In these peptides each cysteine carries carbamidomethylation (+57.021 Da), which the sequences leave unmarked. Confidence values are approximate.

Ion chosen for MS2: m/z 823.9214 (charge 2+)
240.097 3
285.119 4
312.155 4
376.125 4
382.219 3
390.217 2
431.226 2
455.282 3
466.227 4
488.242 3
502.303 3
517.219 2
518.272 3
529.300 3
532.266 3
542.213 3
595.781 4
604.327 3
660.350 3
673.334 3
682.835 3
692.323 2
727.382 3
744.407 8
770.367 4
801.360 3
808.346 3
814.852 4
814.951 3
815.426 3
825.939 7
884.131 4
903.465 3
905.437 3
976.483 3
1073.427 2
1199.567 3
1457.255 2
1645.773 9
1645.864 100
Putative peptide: IVAFANGAPM[Oxidation]PSAQTR, probability 60%
Neutral mass: 1645.828 Da
Fragment assignments:
b8	744.407
b8-NH3	727.382
y12-NH3	1199.567
b5	502.303

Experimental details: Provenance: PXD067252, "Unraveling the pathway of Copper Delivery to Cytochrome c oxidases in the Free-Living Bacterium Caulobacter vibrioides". Taxon: Caulobacter vibrioides NA1000. The sample: strain: NA1000; material: whole cells. The proteins had been digested by trypsin. Instrument = timsTOF Pro.